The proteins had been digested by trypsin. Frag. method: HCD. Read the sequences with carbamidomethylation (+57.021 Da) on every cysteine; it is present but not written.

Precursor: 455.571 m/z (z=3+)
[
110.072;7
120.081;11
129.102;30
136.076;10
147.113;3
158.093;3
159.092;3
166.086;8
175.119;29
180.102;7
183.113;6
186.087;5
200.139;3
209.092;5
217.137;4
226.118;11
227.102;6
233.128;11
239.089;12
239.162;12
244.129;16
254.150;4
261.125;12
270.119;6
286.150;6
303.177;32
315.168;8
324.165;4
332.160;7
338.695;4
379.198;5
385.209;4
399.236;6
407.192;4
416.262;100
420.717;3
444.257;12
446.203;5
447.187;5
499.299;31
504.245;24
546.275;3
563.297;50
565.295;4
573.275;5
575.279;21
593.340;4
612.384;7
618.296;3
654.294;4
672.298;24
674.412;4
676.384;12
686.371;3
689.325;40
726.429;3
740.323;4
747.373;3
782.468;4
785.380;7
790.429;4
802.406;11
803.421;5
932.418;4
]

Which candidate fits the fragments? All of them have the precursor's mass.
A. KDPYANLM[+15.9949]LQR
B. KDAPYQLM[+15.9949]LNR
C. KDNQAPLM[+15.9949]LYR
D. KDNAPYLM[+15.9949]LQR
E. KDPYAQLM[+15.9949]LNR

A, KDPYANLM[+15.9949]LQR. The b and y ion matches total 12 for A, 5 for B, 2 for C, 9 for D and 5 for E.

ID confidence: confident, 99%
Peaks accounted for: imm Y (136.076), y1-NH3 (158.093), y1 (175.119), internal-AN (186.087), b2-H2O (226.118), b2-NH3 (227.102), internal-PY-CO (233.128), b2 (244.129), internal-PY (261.125), y2-NH3 (286.150), y2 (303.177), internal-PYA (332.160), y5^2+ (338.695), y3-NH3 (399.236), y3 (416.262), internal-PYAN (446.203), internal-DPYA (447.187), y4-CH4SO (499.299), b4 (504.245), y4-NH3 (546.275), y4 (563.297), b5 (575.279), y5-CH4SO (612.384), b6-NH3 (672.298), y5 (676.384), b6 (689.325), y6-CH4SO (726.429), b7-NH3 (785.380), y6 (790.429), b7 (802.406), b8-NH3 (932.418)